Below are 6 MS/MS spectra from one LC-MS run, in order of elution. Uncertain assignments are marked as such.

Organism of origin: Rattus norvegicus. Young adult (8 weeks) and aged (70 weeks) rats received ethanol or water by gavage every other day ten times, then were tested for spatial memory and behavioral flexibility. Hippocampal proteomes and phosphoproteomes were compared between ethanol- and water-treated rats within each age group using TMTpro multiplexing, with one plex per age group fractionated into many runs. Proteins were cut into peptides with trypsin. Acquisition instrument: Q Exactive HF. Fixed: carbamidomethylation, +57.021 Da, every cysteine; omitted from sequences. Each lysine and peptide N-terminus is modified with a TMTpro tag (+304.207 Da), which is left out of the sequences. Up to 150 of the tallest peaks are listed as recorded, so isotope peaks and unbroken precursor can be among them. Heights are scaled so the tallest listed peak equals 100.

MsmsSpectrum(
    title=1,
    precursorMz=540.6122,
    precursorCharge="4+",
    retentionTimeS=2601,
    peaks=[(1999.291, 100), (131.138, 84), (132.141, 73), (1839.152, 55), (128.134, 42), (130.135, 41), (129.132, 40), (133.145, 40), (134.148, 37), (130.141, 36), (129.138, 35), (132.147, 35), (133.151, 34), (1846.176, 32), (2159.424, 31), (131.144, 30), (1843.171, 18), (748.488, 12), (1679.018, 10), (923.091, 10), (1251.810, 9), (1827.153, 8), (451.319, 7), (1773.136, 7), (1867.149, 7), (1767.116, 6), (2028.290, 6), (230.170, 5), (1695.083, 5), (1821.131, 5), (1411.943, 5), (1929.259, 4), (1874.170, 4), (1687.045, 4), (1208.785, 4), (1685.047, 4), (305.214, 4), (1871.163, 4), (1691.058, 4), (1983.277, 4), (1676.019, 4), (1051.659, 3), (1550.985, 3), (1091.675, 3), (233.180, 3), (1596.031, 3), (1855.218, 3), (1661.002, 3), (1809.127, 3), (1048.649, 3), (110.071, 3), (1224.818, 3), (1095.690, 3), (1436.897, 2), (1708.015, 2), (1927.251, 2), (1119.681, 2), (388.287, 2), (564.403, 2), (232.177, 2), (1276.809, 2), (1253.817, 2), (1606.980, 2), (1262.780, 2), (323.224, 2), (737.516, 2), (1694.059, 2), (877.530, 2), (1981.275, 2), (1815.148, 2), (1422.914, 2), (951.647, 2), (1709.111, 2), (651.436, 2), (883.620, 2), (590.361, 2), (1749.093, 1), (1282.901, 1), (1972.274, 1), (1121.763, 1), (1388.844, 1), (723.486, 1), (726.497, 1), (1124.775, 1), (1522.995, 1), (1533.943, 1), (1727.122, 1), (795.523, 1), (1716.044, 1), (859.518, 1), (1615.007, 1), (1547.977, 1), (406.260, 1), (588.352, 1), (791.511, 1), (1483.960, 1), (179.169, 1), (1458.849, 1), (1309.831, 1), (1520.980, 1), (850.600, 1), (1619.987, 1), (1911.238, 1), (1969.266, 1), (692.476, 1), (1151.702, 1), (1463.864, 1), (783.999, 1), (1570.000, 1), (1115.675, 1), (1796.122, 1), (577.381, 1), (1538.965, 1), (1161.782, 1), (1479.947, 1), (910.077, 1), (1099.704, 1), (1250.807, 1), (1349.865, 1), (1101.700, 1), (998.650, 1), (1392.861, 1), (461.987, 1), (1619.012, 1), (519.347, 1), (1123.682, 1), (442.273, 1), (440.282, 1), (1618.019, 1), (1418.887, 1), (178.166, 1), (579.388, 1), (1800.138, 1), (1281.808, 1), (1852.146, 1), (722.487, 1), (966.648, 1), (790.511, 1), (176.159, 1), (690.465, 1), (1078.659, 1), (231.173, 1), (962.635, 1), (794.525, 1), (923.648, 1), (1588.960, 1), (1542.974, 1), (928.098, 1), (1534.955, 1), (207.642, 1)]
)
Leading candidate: KLKSEPLK (confidence 0.80); KLKESPLK (confidence 0.10)
Interpreted peaks under the best match:
y1 451.319
y2 564.403
y5 877.530
y6 1309.831
y7 1422.914
b1 737.516
b2 850.600
b3 1282.901
b6 1596.031
b7 1709.111
y5-18 859.518
precursor 2159.424
cleaved tag 305.214
tag reporter 128.134
tag reporter 129.132
tag reporter 129.138
tag reporter 130.135
tag reporter 130.141
tag reporter 131.138
tag reporter 131.144
tag reporter 132.141
tag reporter 132.147
tag reporter 133.145
tag reporter 133.151
tag reporter 134.148

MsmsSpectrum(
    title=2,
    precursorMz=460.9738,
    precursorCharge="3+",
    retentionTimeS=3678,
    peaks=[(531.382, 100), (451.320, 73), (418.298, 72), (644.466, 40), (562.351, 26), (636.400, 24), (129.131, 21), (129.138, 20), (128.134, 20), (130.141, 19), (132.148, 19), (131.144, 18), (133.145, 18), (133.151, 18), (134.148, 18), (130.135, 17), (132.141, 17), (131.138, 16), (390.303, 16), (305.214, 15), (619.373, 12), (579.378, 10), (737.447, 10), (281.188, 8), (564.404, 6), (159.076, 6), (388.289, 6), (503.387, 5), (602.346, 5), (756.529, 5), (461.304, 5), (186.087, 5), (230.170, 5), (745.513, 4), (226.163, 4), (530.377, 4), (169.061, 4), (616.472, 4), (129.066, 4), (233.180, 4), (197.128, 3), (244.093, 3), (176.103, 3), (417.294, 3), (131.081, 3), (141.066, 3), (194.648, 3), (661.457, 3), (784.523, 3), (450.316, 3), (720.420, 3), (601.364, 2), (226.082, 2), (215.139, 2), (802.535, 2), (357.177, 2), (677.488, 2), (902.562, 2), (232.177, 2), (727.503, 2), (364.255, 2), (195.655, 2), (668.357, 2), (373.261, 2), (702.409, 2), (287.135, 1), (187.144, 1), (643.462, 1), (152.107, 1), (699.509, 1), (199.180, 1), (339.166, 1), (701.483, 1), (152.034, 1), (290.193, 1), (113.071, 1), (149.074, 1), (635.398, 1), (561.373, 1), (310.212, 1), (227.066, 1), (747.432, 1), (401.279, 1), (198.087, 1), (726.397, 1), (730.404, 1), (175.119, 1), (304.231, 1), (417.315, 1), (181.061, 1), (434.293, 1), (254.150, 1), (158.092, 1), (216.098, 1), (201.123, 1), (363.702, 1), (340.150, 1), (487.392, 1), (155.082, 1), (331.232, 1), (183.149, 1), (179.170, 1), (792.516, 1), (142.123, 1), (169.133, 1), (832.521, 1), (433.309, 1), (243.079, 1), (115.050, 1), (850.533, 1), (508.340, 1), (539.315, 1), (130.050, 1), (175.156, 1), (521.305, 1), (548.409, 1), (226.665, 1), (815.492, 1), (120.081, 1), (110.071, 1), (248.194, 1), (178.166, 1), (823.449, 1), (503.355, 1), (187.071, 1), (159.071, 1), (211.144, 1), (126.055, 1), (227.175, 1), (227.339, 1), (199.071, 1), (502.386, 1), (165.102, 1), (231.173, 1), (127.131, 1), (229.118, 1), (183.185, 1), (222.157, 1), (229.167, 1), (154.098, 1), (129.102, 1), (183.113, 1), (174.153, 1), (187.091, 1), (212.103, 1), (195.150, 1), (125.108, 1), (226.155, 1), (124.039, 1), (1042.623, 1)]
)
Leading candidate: IILTGQK (confidence 0.95); ILLTGQK (confidence 0.05)
Molecular formula: C51[13C]14H115N11[15N]4O16
Precursor error: -0.1 ppm
Intensity explained: 83%
Cleavages seen: 6 of 6
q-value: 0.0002
Interpreted peaks under the best match:
y1 451.320
y1(2+) 226.163
y2 579.378
y2(2+) 290.193
y3 636.400
y4 737.447
y5 850.533
b1 418.298
b2 531.382
b3 644.466
b4 745.513
b5 802.535
y1-18 433.309
y1-17 434.293
y2-17 562.351
y3-17 619.373
y4-17 720.420
y5-18 832.521
b4-18 727.503
b5-18 784.523
a1 390.303
a2 503.387
a3 616.472
int. TG-28 131.081
int. TG-18 141.066
int. GQ-28 158.092
int. TG 159.076
int. GQ 186.087
int. LT-28 187.144
int. LT-18 197.128
int. IL-28 199.180
int. LT 215.139
int. IL 227.175
int. TGQ 287.135
cleaved tag 305.214
tag reporter 127.131
tag reporter 128.134
tag reporter 129.131
tag reporter 129.138
tag reporter 130.135
tag reporter 130.141
tag reporter 131.138
tag reporter 131.144
tag reporter 132.141
tag reporter 132.148
tag reporter 133.145
tag reporter 133.151
tag reporter 134.148
int. GQ+i 187.091
y1(2+)+i 226.665

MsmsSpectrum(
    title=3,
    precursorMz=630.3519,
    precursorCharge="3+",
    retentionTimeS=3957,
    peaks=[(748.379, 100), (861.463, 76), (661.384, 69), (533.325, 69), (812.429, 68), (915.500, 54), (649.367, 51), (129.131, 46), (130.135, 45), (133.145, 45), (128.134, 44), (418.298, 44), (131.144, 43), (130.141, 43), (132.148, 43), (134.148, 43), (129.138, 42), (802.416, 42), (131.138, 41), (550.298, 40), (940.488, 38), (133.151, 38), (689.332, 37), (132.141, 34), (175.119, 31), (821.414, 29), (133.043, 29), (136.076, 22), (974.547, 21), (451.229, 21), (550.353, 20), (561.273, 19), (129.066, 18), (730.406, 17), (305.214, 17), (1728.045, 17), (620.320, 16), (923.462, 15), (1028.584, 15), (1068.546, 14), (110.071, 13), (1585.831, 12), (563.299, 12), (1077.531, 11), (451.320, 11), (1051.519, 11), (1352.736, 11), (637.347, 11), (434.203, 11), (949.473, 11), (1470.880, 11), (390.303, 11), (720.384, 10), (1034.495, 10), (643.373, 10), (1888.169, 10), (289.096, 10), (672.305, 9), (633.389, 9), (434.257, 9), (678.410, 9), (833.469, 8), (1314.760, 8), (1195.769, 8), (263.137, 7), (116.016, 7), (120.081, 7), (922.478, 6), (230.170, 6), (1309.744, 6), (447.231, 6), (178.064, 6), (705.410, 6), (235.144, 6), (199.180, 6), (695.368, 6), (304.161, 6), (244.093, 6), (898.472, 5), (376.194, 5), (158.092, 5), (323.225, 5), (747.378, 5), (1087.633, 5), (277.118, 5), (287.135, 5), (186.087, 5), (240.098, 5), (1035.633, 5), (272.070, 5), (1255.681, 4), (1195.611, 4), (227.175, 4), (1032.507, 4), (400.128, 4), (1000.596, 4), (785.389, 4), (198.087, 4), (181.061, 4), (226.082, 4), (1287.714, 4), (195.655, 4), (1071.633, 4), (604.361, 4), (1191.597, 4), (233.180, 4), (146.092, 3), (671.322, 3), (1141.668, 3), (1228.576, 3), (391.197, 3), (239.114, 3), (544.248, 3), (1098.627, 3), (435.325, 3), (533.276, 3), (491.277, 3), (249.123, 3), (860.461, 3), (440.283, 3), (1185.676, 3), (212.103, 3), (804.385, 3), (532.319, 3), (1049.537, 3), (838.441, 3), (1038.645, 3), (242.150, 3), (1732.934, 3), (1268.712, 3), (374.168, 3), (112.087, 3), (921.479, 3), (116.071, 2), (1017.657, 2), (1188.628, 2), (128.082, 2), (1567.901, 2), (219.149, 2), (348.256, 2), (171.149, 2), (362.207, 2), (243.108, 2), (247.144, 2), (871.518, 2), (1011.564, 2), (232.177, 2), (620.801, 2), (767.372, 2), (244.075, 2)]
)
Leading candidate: EEGQLILLQNASNR (confidence 0.99)
Molecular formula: C74[13C]7H138N22[15N]2O27
Precursor error: -0.0 ppm
Intensity explained: 49%
Cleavages seen: 12 of 13
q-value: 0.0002
Interpreted peaks:
y1 175.119
y3 376.194
y4 447.231
y5 561.273
y6 689.332
y7 802.416
y8 915.500
y9 1028.584
y10 1141.668
b1 434.257
b2 563.299
b3 620.320
b4 748.379
b5 861.463
b6 974.547
b7 1087.633
y1-17 158.092
y5-17 544.248
y6-18 671.322
y6-17 672.305
y7-17 785.389
y8-17 898.472
y9-17 1011.564
a4 720.384
a5 833.469
R-17 immonium 112.087
cleaved tag 305.214
tag reporter 128.134
tag reporter 129.131
tag reporter 129.138
tag reporter 130.135
tag reporter 130.141
tag reporter 131.138
tag reporter 131.144
tag reporter 132.141
tag reporter 132.148
tag reporter 133.145
tag reporter 133.151
tag reporter 134.148
Likely also present: LDQCQQYVVFER/3 at m/z 630.32, with y2 304.161, y3 451.229, b2 533.325, y4 550.298, y5 649.367, b3 661.384, y6 812.429, b4 821.414, y7 940.488, b5 949.473, y8 1068.546, b6 1077.531, y9 1228.576

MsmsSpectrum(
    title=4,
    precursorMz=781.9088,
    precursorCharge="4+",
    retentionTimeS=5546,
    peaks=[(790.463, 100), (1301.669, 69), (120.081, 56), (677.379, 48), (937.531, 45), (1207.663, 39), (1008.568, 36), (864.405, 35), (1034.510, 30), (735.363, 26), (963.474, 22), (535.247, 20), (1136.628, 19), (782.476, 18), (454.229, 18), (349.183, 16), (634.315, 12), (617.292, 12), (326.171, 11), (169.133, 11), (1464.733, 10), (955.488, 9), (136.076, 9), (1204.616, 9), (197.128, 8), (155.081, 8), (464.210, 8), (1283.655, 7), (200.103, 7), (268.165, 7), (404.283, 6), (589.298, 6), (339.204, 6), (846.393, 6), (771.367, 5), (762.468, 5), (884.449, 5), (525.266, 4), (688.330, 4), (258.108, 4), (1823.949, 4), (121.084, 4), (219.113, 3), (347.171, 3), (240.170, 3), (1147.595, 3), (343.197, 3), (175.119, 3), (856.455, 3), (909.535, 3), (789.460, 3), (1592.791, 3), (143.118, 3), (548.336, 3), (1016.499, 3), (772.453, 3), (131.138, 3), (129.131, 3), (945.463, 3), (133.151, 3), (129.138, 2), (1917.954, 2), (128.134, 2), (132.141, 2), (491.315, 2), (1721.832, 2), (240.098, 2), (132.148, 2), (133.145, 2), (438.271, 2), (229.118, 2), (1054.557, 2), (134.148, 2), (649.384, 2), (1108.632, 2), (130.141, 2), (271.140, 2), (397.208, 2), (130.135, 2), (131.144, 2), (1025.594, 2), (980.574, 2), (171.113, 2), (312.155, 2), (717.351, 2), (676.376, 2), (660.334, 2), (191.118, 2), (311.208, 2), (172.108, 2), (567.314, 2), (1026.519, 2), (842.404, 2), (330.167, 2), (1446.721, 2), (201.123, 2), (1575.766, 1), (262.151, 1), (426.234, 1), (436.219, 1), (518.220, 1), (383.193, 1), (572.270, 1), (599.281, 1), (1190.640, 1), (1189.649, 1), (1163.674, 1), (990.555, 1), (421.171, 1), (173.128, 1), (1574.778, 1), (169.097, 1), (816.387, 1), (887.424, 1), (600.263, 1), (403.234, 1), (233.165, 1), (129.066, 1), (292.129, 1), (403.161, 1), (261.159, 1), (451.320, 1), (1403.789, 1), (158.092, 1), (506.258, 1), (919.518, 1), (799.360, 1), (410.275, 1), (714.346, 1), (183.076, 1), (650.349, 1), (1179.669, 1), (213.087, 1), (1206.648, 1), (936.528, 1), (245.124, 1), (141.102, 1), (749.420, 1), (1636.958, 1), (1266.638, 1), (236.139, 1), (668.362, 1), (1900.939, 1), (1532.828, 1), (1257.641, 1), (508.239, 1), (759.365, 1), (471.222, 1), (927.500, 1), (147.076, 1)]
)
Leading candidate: VSGELFAQAPVEQYPGIAVETVADSSR (confidence 0.99)
Molecular formula: C132[13C]7H219N33[15N]2O46
Precursor error: +0.4 ppm
Intensity explained: 89%
Cleavages seen: 25 of 26
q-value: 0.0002
Interpreted peaks:
y1 175.119
y2 262.151
y3 349.183
y4 464.210
y5 535.247
y6 634.315
y7 735.363
y8 864.405
y9 963.474
y10 1034.510
y11 1147.595
y12 1204.616
y13 1301.669
y14 1464.733
y15 1592.791
y16 1721.832
y18 1917.954
b1 404.283
b2 491.315
b3 548.336
b4 677.379
b5 790.463
b6 937.531
b7 1008.568
b8 1136.628
b9 1207.663
b11 1403.789
b12 1532.828
b14 1823.949
y1-17 158.092
y2-17 245.124
y5-17 518.220
y6-17 617.292
y7-18 717.351
y8-18 846.393
y9-18 945.463
y10-18 1016.499
y13-18 1283.655
y14-18 1446.721
y15-18 1574.778
y15-17 1575.766
y18-17 1900.939
b5-18 772.453
b6-18 919.518
b7-18 990.555
b9-18 1189.649
b9-17 1190.640
a4 649.384
a5 762.468
a6 909.535
a7 980.574
a8 1108.632
a9 1179.669
int. AP-28 141.102
int. GI-28 143.118
int. PG 155.081
int. AP 169.097
int. PV-28 169.133
int. GI 171.113
int. AQ-28 172.108
int. TV-28 173.128
int. FA-28 191.118
int. PV 197.128
int. AQ 200.103
int. TV 201.123
int. FA 219.113
int. VE 229.118
int. LF-28 233.165
int. EQ-18 240.098
int. EQ 258.108
int. LF 261.159
int. APV 268.165
int. AQA 271.140
int. QY 292.129
int. VET-18 312.155
int. PVE 326.171
int. VET 330.167
int. PGIA 339.204
int. FAQ 347.171
int. APVE 397.208
int. EQY-18 403.161
int. EQY 421.171
int. PGIAV 438.271
int. PVEQ 454.229
int. PGIAVE 567.314
int. PVEQYP 714.346
F immonium 120.081
Y immonium 136.076
tag reporter 128.134
tag reporter 129.131
tag reporter 129.138
tag reporter 130.135
tag reporter 130.141
tag reporter 131.138
tag reporter 131.144
tag reporter 132.141
tag reporter 132.148
tag reporter 133.145
tag reporter 133.151
tag reporter 134.148
F immonium+i 121.084

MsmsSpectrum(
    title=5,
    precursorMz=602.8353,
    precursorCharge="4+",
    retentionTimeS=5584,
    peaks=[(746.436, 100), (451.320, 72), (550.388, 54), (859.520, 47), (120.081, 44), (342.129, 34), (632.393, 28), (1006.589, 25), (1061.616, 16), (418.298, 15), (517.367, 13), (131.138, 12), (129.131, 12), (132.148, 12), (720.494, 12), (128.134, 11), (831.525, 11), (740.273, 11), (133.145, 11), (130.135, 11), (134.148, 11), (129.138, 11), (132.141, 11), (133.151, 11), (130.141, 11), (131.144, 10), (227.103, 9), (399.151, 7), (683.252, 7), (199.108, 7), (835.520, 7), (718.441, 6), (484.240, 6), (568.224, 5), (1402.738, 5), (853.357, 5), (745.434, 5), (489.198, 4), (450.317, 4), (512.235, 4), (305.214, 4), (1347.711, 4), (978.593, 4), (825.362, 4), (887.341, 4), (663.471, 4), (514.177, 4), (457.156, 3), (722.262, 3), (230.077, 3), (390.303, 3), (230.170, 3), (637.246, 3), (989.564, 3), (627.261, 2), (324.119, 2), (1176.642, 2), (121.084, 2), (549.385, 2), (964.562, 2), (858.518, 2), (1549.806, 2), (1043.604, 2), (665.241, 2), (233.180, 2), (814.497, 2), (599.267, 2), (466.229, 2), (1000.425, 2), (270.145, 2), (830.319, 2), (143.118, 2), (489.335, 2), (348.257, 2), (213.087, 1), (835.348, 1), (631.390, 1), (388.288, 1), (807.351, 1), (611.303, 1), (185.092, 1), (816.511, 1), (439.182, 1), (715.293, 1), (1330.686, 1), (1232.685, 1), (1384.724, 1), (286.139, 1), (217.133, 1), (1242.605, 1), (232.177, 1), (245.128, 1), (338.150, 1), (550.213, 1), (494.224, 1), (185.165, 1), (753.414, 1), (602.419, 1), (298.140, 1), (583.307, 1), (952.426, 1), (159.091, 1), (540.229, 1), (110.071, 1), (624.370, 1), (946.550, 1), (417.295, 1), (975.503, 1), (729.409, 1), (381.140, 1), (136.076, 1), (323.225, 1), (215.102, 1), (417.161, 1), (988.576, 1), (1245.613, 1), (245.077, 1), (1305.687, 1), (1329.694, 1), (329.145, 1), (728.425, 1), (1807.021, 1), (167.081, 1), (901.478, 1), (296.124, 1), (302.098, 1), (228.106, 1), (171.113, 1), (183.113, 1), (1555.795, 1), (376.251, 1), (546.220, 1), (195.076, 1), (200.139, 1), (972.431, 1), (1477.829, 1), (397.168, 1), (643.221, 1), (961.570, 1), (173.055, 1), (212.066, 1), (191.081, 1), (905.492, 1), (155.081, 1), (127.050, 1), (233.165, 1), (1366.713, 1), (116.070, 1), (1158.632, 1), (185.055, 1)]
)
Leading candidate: LVDNIFPEDPEDGLVK (confidence 0.99)
Molecular formula: C97[13C]14H176N20[15N]4O34
Precursor error: -0.5 ppm
Intensity explained: 86%
Cleavages seen: 15 of 15
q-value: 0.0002
Interpreted peaks:
y1 451.320
y2 550.388
y3 663.471
y4 720.494
y5 835.520
y6 964.562
y7 1061.616
y8 1176.642
y9 1305.687
y10 1402.738
y11 1549.806
b1 418.298
b2 517.367
b3 632.393
b4 746.436
b5 859.520
b6 1006.589
b8 1232.685
b9 1347.711
y6-18 946.550
y7-18 1043.604
y8-18 1158.632
y10-18 1384.724
b4-18 728.425
b4-17 729.409
b6-18 988.576
b6-17 989.564
b9-18 1329.694
b9-17 1330.686
b11-18 1555.795
a1 390.303
a4 718.441
a5 831.525
a6 978.593
int. GL-28 143.118
int. GL 171.113
int. DG 173.055
int. DP-28 185.092
int. PE-28 199.108
int. DP 213.087
int. VD 215.102
int. FP-28 217.133
int. PE 227.103
int. DN 230.077
int. ED 245.077
int. FP 245.128
int. DGL 286.139
int. EDG 302.098
int. PED-18 324.119
int. VDN 329.145
int. PED 342.129
int. PEDG 399.151
int. PEDP 439.182
int. DPED 457.156
int. FPED 489.198
int. PEDGL 512.235
int. PEDPE 568.224
int. PEDGLV 611.303
int. PEDPED 683.252
F immonium 120.081
cleaved tag 305.214
tag reporter 128.134
tag reporter 129.131
tag reporter 129.138
tag reporter 130.135
tag reporter 130.141
tag reporter 131.138
tag reporter 131.144
tag reporter 132.141
tag reporter 132.148
tag reporter 133.145
tag reporter 133.151
tag reporter 134.148
F immonium+i 121.084
int. PE+i 228.106

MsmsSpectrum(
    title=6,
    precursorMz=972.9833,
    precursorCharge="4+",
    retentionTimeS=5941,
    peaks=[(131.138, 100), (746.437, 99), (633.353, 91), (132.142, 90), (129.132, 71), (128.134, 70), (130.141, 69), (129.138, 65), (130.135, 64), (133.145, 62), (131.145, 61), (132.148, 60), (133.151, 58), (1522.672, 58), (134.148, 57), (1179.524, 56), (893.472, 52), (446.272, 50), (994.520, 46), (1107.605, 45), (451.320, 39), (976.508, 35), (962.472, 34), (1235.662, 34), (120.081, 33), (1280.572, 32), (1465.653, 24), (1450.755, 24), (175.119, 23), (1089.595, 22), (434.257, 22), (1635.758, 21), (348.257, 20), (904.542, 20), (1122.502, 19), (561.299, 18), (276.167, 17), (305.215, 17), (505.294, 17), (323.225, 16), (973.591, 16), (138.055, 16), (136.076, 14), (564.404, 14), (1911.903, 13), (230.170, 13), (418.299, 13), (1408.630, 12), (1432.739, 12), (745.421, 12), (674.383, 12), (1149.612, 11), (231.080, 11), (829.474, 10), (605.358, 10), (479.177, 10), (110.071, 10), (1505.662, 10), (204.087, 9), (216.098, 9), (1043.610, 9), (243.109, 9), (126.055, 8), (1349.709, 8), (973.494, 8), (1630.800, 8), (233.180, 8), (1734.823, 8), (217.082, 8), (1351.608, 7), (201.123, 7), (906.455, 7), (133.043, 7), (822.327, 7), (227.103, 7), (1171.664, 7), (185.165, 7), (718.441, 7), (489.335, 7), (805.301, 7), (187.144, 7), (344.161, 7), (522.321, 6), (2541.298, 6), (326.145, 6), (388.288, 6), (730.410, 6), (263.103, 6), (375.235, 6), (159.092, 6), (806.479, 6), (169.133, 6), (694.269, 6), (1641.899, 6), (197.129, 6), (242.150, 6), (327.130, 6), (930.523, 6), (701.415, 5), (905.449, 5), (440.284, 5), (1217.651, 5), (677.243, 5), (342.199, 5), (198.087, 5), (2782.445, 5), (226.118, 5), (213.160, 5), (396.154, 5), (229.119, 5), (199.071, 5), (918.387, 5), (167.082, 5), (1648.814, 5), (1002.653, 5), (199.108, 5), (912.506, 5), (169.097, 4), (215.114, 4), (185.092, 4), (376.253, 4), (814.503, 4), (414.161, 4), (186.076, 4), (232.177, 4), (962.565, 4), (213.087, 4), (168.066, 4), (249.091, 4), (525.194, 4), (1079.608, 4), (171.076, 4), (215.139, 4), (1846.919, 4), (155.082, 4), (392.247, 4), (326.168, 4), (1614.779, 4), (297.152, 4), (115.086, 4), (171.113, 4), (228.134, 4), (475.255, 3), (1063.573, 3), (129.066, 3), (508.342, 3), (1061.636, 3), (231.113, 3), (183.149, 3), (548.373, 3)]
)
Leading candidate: EAQLM(ox)TLQNTSEFDILVIGGGATGCGCALDAVTR (confidence 0.99)
Molecular formula: C157[13C]7H271N43[15N]2O57S3
Precursor error: +0.3 ppm
Intensity explained: 80%
Cleavages seen: 28 of 33
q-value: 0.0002
Interpreted peaks:
y1 175.119
y2 276.167
y3 375.235
y4 446.272
y5 561.299
y6 674.383
y7 745.421
y8 905.449
y9 962.472
y10 1122.502
y11 1179.524
y12 1280.572
y13 1351.608
y14 1408.630
y15 1465.653
y16 1522.672
y17 1635.758
y18 1734.823
b1 434.257
b2 505.294
b3 633.353
b4 746.437
b5 893.472
b6 994.520
b7 1107.605
b8 1235.662
b9 1349.709
b10 1450.755
b5-64 829.474
b6-64 930.523
b6-18 976.508
b7-64 1043.610
b7-18 1089.595
b8-64 1171.664
b8-18 1217.651
b10-18 1432.739
b12-18 1648.814
b14-17 1911.903
a3 605.358
a4 718.441
a7 1079.608
int. GA 129.066
int. IG 171.113
int. LV-28 185.165
int. TL-28 187.144
int. TL-18 197.129
int. NT-18 198.087
int. SE-18 199.071
int. VT 201.123
int. LV 213.160
int. QN-28 215.114
int. TL 215.139
int. NT 216.098
int. SE 217.082
int. IGG 228.134
int. DI 229.119
int. M(ox)T-18 231.080
int. QL 242.150
int. QN 243.109
int. M(ox)T 249.091
int. FD 263.103
int. LM(ox)TL 475.255
int. SEFD 479.177
F immonium 120.081
C(cam) immonium 133.043
cleaved tag 305.215
tag reporter 128.134
tag reporter 129.132
tag reporter 129.138
tag reporter 130.135
tag reporter 130.141
tag reporter 131.138
tag reporter 131.145
tag reporter 132.142
tag reporter 132.148
tag reporter 133.145
tag reporter 133.151
tag reporter 134.148